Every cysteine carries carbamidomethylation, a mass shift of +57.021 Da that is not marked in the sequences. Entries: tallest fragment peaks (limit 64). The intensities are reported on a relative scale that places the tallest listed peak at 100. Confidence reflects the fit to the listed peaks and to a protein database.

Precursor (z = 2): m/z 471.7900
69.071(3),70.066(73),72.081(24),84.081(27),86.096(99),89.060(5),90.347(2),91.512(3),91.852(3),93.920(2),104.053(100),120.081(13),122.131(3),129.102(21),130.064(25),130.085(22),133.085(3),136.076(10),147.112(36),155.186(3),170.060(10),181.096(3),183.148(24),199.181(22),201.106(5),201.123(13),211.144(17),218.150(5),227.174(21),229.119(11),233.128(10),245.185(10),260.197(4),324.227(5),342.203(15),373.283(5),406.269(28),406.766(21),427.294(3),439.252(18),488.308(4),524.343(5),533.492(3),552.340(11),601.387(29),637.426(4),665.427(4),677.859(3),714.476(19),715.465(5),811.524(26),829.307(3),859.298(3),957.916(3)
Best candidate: MPLLDIIK
ID confidence: 0.90
Mods: none
Calculated mass: 941.5620 Da
Mass error: +3.7 ppm
Matched intensity: 78%
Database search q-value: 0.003
Taxon: Saccharomyces cerevisiae
Measured neutral mass: 941.565 Da
Matched peaks: 70.066 P immonium, 84.081 K-17 immonium, 86.096 L/I immonium, 104.053 M immonium, 129.102 y1-18, 130.085 y1-17, 147.112 y1, 183.148 internal PL-28, 199.181 internal LL-28, 201.106 a2, 201.123 internal LD-28, 211.144 internal PL, 227.174 internal LL, 229.119 internal LD, 260.197 y2, 324.227 internal PLL, 342.203 internal LLD, 373.283 y3, 406.269 y7^2, 439.252 internal PLLD, 488.308 y4, 552.340 internal PLLDI, 601.387 y5, 665.427 internal PLLDII, 714.476 y6, 811.524 y7

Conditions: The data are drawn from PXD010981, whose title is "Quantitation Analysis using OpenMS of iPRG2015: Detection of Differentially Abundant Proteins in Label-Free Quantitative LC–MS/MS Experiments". Origin (species): Saccharomyces cerevisiae. Conditions of this sample: strain: S288c (ATCC 204508); material: tryptic digest of whole cells with spiked-in protein digests; spike-in mixture: sample 1. Cleaved with trypsin. MS/MS on Q Exactive, fragmentation by HCD.